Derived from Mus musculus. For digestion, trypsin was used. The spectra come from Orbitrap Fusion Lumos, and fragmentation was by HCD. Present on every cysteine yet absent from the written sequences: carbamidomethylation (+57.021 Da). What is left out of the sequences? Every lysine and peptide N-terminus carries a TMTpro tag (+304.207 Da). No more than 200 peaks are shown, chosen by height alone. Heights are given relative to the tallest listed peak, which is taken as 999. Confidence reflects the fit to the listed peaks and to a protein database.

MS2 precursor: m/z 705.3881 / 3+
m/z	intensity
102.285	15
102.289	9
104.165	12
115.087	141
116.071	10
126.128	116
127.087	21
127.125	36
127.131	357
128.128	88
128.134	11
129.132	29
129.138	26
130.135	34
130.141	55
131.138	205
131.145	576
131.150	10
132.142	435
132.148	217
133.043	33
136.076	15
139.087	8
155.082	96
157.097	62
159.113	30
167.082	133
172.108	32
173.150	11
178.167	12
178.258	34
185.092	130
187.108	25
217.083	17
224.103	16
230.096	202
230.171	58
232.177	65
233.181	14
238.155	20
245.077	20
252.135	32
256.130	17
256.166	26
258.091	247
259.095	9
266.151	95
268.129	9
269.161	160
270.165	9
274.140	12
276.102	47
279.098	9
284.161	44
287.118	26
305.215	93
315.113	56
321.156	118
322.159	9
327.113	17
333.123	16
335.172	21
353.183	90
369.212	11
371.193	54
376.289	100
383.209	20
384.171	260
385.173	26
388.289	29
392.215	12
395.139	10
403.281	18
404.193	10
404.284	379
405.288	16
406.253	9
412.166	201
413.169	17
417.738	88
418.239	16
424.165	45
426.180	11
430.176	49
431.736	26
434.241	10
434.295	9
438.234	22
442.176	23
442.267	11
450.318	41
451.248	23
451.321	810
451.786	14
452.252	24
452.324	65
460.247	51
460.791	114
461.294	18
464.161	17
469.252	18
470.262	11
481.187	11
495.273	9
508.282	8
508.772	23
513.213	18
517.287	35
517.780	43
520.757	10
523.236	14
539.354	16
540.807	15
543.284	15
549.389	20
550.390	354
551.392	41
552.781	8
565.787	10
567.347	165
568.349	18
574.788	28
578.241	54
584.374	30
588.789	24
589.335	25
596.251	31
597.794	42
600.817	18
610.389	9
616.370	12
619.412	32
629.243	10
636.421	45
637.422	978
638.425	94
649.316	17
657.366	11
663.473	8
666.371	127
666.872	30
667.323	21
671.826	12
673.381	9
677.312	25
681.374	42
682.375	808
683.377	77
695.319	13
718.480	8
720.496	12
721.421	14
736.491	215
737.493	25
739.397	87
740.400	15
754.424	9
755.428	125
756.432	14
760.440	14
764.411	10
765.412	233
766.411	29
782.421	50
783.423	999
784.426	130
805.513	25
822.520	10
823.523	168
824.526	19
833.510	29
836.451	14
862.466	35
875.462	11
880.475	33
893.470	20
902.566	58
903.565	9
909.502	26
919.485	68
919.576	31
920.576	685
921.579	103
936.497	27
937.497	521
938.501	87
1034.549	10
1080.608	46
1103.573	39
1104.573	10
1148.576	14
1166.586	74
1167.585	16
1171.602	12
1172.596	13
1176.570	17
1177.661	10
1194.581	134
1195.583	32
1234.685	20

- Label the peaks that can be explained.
  y1 +K = 451.321, y2 +V = 550.390, y3 +S = 637.422, y4 +V = 736.491, y5 +S = 823.523, y6 +P = 920.576, y6^2 = 460.791, y7 +C = 1080.608, y7^2 = 540.807, y8 +P = 1177.661, y8^2 = 589.335, y9 +G = 1234.685, y10^2 +P = 666.371, b1 +V = 404.284, b2 +Y = 567.347, b3 +D = 682.375, b4 +T = 783.423, b5 +P = 880.475, b6 +G = 937.497, b7 +P = 1034.549, b8 +C = 1194.581, y1-NH3 = 434.295, y3-H2O = 619.412, y4-H2O = 718.480, y5-H2O = 805.513, y6-H2O = 902.566, y6-H2O^2 = 451.786, y10-H2O^2 = 657.366, b4-H2O = 765.412, b5-H2O = 862.466, b6-H2O = 919.485, b8-H2O = 1176.570, a1 = 376.289, a2 = 539.354, a4 = 755.428, a6 = 909.502, a8 = 1166.586, int(PG-CO) = 127.087, int(PG) = 155.082, int(PS-CO) = 157.097, int(SV-CO) = 159.113, int(PS-H2O) = 167.082, int(PS) = 185.092, int(SV) = 187.108, int(DT) = 217.083, int(PC-CO) = 230.096, int(PGP) = 252.135, int(TPG) = 256.130, int(PC) = 258.091, int(PSV-H2O) = 266.151, int(SVS) = 274.140, int(YD) = 279.098, int(PSV) = 284.161, int(GPC) = 315.113, int(TPGP) = 353.183, int(PSVS) = 371.193, int(PGPC) = 412.166, int(PCPS) = 442.176, int(PSVSV) = 470.262, int(PGPCPS) = 596.251, immonium C(cam) = 133.043, immonium Y = 136.076, tag ion = 305.215, tag reporter = 126.128, tag reporter = 127.125, tag reporter = 127.131, tag reporter = 128.128, tag reporter = 128.134, tag reporter = 129.132, tag reporter = 129.138, tag reporter = 130.135, tag reporter = 130.141, tag reporter = 131.138, tag reporter = 131.145, tag reporter = 131.150, tag reporter = 132.142, tag reporter = 132.148, int(PC) isotope = 259.095, b1 isotope = 405.288, int(PGPC) isotope = 413.169, y1 isotope = 452.324, y6^2 isotope = 461.294, y2 isotope = 551.392, b2 isotope = 568.349, y3 isotope = 638.425, y10^2 isotope = 666.872, b3 isotope = 683.377, y4 isotope = 737.493, a4 isotope = 756.432, b4-H2O isotope = 766.411, b4 isotope = 784.426, y5 isotope = 824.526, y6-H2O isotope = 903.565, y6 isotope = 921.579, b6 isotope = 938.501, a8 isotope = 1167.585, b8 isotope = 1195.583

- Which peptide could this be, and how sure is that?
  VYDTPGPCPSVSVK [99%]

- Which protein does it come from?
  Titin (Ttn, A2ASS6), residues 31323 to 31336.

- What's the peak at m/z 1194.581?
  The identity of the m/z 1194.581 peak is b8: the first 8 residues (VYDTPGPC), charge 1+.

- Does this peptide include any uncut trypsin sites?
  There are none.